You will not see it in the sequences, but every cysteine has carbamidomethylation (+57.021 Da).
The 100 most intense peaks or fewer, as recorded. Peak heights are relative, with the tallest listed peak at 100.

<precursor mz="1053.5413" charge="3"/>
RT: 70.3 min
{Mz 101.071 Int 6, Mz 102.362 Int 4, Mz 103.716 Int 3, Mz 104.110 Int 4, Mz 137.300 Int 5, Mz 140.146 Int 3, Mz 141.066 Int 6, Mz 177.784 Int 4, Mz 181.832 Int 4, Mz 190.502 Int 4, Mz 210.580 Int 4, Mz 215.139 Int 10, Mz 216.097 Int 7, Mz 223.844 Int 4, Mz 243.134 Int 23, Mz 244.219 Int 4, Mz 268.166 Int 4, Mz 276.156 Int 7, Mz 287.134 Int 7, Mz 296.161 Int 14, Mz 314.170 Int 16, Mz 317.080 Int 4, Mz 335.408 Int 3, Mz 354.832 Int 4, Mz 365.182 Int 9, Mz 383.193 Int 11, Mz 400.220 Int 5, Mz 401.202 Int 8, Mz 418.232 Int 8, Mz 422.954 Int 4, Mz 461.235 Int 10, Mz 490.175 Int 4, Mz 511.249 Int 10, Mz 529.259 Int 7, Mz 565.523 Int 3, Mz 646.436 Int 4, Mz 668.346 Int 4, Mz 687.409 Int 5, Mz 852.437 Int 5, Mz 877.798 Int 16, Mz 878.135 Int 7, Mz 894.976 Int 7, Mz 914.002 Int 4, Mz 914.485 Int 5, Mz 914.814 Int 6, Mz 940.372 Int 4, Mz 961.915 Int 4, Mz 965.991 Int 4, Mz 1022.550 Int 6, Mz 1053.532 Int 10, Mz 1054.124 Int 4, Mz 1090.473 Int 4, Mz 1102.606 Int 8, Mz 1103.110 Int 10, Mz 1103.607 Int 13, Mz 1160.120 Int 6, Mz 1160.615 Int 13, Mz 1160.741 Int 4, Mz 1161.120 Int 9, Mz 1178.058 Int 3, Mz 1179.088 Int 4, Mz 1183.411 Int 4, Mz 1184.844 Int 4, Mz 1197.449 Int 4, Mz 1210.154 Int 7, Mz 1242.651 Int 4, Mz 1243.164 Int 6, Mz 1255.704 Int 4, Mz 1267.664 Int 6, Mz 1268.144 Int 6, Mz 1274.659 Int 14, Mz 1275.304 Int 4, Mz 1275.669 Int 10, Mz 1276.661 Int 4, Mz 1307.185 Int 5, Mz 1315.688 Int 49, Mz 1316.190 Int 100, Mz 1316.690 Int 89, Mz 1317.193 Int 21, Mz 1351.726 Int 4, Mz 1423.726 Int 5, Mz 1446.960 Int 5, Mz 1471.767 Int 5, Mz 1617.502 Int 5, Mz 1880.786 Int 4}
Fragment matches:
y25^2 M+1	1316.190
y25^2 M+2	1316.690
y25^2	1315.688
b2	243.134
y25^2 M+3	1317.193
b3	314.170
b3-18	296.161
y11	1274.659
y21^2 M+2	1103.607
y22^2 M+1	1160.615
b4-18	383.193
a2	215.139
y21^2 M+1	1103.110
b5-18	511.249
y11 M+1	1275.669
y4	461.235
y22^2 M+2	1161.120
y21^2	1102.606
b4	401.202
y2	276.156
b5	529.259
internal-GAS	216.097
internal-ASQ	287.134
y22^2	1160.120
imm(Q)	101.071
internal-LASQ	400.220
y25-17^2	1307.185
y6	687.409
b23^2	1179.088
Potential peptides:
* ELASQPDVDGFLVGGASLKPEFVDIINAKQ(deam), probability 0.85
* ELASQPDVDGFLVGGASLKPEFVDIIN(deam)AKQ, probability 0.05
Modified residues: deamidation on Q30 | Theoretical neutral mass: 3157.6183 Da | Backbone bonds with an ion: 11 of 29 | Source protein: Triosephosphate isomerase (TPI1, P60174) | Protein's organism: Homo sapiens | Observed mass: 3157.602 Da | Order not shown by the fragments: E1-L2, P6-V8, G10-K19, P20-V23, N27-A28, K29-Q30

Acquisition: The sample was sourced from Homo sapiens. Conditions of this sample: clinical group: histologically normal; time: adult; material: retina; extract: SDS-PAGE gel protein fractionation; method: gel fractionation, LTQ Orbitrap Velos; fraction: 23. The fragments were produced by HCD.